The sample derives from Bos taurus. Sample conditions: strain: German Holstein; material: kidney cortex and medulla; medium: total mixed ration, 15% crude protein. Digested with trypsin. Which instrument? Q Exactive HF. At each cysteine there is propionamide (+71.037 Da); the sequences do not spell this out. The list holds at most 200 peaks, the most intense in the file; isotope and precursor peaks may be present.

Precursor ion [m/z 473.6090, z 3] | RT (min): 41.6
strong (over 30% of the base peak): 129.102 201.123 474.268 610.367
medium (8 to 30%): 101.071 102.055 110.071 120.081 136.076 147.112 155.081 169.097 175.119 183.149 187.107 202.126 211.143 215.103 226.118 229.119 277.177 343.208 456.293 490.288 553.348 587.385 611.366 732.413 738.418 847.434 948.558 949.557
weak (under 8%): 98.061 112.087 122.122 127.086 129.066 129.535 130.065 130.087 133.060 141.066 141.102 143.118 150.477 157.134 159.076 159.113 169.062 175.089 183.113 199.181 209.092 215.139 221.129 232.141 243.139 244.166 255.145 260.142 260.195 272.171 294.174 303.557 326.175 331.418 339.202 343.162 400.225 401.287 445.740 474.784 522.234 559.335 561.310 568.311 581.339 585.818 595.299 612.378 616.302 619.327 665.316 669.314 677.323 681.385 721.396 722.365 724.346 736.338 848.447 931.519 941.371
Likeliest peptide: DLNKPIQGPLAPR (confidence 0.99)
Chemical formula: C63H107N19O18; Theoretical neutral mass: 1417.8041 Da; Precursor mass error: +0.7 ppm; Explained intensity: 36%
Labelled peaks: imm(Q) at 101.071 | imm(R-NH3) at 112.087 | y1+ at 175.119 | a2+ at 201.123 | a2+ isotope at 202.126 | b2+ at 229.119 | y2-NH3+ at 255.145 | y2+ at 272.171 | y5++ at 277.177 | PIQ internal at 339.202 | b3+ at 343.162 | y3+ at 343.208 | y4+ at 456.293 | y5+ at 553.348 | b5+ at 568.311 | y6+ at 610.367 | y6+ isotope at 611.366 | b6+ at 681.385 | y7-NH3+ at 721.396 | y7+ at 738.418 | y9+ at 948.558 | y9+ isotope at 949.557